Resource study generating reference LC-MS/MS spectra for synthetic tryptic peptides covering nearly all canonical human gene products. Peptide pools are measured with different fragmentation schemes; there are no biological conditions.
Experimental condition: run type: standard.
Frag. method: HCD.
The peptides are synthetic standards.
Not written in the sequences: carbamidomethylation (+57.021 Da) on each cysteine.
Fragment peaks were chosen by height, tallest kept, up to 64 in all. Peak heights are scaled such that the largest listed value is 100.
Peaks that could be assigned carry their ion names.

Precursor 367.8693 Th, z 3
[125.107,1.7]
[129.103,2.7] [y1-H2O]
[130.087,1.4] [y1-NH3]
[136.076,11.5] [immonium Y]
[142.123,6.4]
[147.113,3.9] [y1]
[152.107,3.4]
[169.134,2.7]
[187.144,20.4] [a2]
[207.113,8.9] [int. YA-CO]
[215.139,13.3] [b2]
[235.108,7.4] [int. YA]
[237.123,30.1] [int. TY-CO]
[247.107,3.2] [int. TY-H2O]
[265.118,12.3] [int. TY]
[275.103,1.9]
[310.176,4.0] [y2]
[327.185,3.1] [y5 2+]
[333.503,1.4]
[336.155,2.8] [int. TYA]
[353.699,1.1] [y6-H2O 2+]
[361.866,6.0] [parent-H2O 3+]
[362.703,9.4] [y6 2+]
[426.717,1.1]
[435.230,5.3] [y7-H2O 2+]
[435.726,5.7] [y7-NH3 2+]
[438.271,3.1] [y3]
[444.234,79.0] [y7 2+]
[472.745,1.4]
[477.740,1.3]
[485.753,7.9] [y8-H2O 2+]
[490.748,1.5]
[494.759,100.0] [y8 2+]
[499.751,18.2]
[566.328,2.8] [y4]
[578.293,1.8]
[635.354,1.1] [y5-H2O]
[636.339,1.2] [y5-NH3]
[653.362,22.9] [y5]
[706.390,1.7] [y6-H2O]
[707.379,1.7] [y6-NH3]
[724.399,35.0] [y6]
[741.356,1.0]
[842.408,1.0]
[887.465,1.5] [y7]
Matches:
  LTYASQKYK - confident, 99%
Elemental formula: C51H80N12O15 | Backbone bonds with an ion: 8 of 8 | Observed mass: 1100.586 Da | Order not shown by the fragments: none